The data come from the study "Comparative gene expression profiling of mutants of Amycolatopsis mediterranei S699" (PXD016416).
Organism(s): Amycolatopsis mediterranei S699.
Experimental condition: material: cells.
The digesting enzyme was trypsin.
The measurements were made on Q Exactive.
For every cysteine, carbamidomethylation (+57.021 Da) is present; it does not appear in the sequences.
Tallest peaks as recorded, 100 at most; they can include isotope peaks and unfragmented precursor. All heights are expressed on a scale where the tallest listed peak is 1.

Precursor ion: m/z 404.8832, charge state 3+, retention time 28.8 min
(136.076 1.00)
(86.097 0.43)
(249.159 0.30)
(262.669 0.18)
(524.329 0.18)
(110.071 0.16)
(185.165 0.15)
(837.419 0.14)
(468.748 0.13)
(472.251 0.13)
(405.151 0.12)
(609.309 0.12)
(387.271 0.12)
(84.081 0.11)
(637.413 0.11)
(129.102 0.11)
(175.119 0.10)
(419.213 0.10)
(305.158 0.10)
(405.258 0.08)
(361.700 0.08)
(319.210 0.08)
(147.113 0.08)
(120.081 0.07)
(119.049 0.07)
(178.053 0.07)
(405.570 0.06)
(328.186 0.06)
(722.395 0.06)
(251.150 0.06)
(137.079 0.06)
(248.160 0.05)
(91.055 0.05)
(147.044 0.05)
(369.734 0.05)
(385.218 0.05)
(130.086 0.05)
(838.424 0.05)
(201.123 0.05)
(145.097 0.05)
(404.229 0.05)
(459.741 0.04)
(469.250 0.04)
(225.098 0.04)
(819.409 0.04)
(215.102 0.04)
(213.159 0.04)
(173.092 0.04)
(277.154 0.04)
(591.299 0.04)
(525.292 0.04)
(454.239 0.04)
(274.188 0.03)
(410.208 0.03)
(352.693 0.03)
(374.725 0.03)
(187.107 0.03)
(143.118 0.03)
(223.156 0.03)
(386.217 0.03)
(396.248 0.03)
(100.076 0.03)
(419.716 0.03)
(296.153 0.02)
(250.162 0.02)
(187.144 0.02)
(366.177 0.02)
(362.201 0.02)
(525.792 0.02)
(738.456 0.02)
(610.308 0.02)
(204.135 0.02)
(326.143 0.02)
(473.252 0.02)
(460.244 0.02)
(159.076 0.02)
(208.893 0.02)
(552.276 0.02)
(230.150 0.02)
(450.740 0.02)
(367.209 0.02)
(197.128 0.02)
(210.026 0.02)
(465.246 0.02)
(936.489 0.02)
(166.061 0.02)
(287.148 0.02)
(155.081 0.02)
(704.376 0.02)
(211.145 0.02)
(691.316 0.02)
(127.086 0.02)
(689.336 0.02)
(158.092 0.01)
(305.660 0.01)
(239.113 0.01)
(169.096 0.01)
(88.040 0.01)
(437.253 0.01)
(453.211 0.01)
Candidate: YLVDIHSHTK
P(correct): 99%
Lower-ranked matches: nothing close
Mods: none
Monoisotopic mass: 1211.6299 Da
Error: -1.7 ppm
Share of listed intensity explained: 69%
Organism: Amycolatopsis mediterranei
Measured neutral mass: 1211.628 Da
Fragment ions:
84.081 Imm-K-NH3
86.097 Imm-L/I
88.040 Imm-D
110.071 Imm-H
129.102 y1-H2O
130.086 y1-NH3
136.076 Imm-Y
137.079 Imm-Y isotope
147.113 y1
185.165 int(LV-CO)
187.107 int(VD-CO)
213.159 int(LV)
215.102 int(VD)
223.156 int(IH-CO)
225.098 int(HS)
230.150 y2-H2O
239.113 int(HT)
248.160 y2
249.159 a2
250.162 a2 isotope
251.150 int(IH)
277.154 b2
296.153 y5-H2O++
305.158 y5++
305.660 y5++ isotope
326.143 int(SHT)
328.186 int(LVD)
352.693 y6-H2O++
361.700 y6++
362.201 y6++ isotope
366.177 int(DIH)
367.209 y3-H2O
385.218 y3
386.217 y3 isotope
410.208 y7-H2O++
419.213 y7++
419.716 y7++ isotope
453.211 int(DIHS)
454.239 y4-H2O
459.741 y8-H2O++
460.244 y8-H2O++ isotope
465.246 int(VDIH)
468.748 y8++
469.250 y8++ isotope
472.251 y4
473.252 y4 isotope
525.292 y9++
525.792 y9++ isotope
591.299 y5-H2O
609.309 y5
610.308 y5 isotope
704.376 y6-H2O
722.395 y6
819.409 y7-H2O
837.419 y7
838.424 y7 isotope
936.489 y8